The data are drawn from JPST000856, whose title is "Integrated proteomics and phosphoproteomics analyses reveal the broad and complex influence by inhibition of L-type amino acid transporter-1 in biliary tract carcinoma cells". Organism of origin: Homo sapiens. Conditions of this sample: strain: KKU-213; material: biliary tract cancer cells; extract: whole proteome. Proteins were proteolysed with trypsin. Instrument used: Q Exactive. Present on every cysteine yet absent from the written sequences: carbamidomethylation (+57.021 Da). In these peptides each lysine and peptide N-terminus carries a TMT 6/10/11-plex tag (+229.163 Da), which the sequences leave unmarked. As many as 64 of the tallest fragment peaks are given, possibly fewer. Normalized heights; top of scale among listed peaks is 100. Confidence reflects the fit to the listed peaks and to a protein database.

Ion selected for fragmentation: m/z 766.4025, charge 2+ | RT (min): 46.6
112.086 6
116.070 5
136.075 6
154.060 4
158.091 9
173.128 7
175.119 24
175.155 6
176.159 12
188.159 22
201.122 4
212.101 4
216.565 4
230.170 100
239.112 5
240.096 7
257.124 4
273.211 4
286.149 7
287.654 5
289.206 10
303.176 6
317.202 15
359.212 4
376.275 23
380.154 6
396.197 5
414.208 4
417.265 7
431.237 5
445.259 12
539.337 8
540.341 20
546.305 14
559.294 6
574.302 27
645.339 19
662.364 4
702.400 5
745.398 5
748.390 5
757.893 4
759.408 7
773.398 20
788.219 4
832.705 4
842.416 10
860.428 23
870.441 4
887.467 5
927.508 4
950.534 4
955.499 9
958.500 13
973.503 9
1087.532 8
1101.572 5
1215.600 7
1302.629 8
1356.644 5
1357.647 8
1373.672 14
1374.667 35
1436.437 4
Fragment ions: 175.119 [y1+], 303.176 [y2+], 431.237 [y3+], 559.294 [y4+], 759.408 [y6+], 887.467 [y7+], 958.500 [y8+], 1215.600 [y10+], 317.202 [b1+], 445.259 [b2+], 574.302 [b3+], 645.339 [b4+], 773.398 [b5+], 860.428 [b6+], 973.503 [b7+], 1101.572 [b8+], 158.091 [y1-NH3+], 286.149 [y2-NH3+], 414.208 [y3-NH3+], 870.441 [y7-NH3+], 842.416 [b6-H2O+], 955.499 [b7-H2O+], 289.206 [a1+], 417.265 [a2+], 546.305 [a3+], 745.398 [a5+], 757.893 [prec-NH3++], 173.128 [internal-SL-CO], 201.122 [internal-SL], 257.124 [internal-QQ], 112.086 [imm(R-NH3)], 230.170 [tag ion]
Candidates, best first:
1. SQEAQSLQQQR [near certain, 99%]
Modified residues: only the fixed ones | Calculated mass: 1530.7953 Da | Precursor error: -3.2 ppm | Matched intensity: 61% | Bond coverage: 10 of 10 | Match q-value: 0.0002 | From protein: Golgin subfamily A member 2 (GOLGA2, Q08379) | Protein's organism: Homo sapiens | Order not fixed by the main ion series: none